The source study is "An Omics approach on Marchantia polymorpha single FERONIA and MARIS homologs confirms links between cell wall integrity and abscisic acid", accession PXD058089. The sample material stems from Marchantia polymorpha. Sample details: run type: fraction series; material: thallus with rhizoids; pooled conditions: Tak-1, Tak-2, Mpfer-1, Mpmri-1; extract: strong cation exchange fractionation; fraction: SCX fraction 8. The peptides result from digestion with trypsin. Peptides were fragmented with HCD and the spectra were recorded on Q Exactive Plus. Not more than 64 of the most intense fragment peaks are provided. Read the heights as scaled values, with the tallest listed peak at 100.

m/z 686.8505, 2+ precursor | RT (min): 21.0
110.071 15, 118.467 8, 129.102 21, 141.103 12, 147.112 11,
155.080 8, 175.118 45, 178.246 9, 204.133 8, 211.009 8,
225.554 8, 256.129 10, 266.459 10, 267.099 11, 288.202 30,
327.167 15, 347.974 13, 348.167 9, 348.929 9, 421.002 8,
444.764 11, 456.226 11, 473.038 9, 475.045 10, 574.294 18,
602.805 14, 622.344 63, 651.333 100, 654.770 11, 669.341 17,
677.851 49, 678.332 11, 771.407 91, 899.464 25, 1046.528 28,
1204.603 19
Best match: APGTFQPNKQER (99%)
Modified residues: none | Elemental formula: C59H93N19O19 | Calculated monoisotopic mass: 1371.6895 Da | Explained intensity: 60% | Bonds covered: 7 of 11
Ions assigned: 175.118 [y1] | 771.407 [y6] | 899.464 [y7] | 1046.528 [y8] | 574.294 [y9^2] | 1204.603 [y10] | 602.805 [y10^2] | 651.333 [y11^2] | 327.167 [b4] | 456.226 [b5-H2O] | 141.103 [a2] | 677.851 [p-H2O^2] | 678.332 [p-NH3^2] | 155.080 [internal-PG] | 256.129 [internal-PGT]